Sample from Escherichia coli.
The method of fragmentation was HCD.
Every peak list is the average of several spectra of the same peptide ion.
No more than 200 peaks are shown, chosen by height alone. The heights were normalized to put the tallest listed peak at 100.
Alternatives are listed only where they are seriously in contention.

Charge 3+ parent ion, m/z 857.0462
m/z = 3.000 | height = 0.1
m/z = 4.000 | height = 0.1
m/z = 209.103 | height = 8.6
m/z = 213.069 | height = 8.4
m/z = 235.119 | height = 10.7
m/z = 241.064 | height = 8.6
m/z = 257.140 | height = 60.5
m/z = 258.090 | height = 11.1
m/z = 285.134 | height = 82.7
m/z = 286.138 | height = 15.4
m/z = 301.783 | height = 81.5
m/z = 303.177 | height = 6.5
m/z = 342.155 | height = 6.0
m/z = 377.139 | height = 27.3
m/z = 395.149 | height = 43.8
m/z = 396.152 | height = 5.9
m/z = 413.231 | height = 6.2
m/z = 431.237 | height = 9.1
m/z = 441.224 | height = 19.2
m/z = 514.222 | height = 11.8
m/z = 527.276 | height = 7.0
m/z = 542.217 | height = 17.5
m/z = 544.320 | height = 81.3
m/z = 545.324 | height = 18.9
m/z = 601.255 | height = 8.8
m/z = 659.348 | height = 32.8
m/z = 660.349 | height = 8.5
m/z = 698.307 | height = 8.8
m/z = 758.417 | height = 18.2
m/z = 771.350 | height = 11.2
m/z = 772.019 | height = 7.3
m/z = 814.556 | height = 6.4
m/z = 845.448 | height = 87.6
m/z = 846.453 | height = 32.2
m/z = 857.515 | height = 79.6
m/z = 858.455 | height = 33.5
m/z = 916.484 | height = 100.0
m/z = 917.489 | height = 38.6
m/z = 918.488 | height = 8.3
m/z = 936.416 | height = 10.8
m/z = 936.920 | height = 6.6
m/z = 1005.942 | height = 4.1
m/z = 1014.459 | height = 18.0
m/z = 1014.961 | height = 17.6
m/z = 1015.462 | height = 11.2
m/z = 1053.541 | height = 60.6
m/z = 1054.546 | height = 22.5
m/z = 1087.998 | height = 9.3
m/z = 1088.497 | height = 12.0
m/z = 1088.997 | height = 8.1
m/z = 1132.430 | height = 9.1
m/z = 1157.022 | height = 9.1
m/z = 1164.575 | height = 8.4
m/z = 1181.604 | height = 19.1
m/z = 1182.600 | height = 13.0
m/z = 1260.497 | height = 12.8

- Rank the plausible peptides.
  {"C(+57.02)PHFGVC(+57.02)GGC(+57.02)QQQHASVDLQQR": "99%"}

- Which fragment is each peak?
  - 303.177: y2
- 431.237: y3
- 544.320: y4
- 659.348: y5
- 758.417: y6
- 845.448: y7
- 916.484: y8
- 1053.541: y9
- 527.276: y9^2
- 1181.604: y10
- 936.416: y16^2
- 1014.459: y18^2
- 1087.998: y19^2
- 771.350: y20^3
- 258.090: b2
- 395.149: b3
- 542.217: b4
- 698.307: b6
- 413.231: y3-H2O
- 1164.575: y10-NH3
- 1005.942: y18-NH3^2
- 377.139: b3-H2O
- 514.222: a4
- 209.103: HA internal
- 235.119: PH internal
- 257.140: HF-CO internal
- 285.134: HF internal
- 342.155: HFG internal
- 441.224: HFGV internal
- 286.138: HF internal isotope
- 396.152: b3 isotope
- 545.324: y4 isotope
- 660.349: y5 isotope
- 846.453: y7 isotope
- 917.489: y8 isotope
- 918.488: y8 2nd isotope
- 936.920: y16^2 isotope
- 1014.961: y18^2 isotope
- 1015.462: y18^2 2nd isotope
- 1054.546: y9 isotope
- 1088.497: y19^2 isotope
- 1088.997: y19^2 2nd isotope
- 1182.600: y10 isotope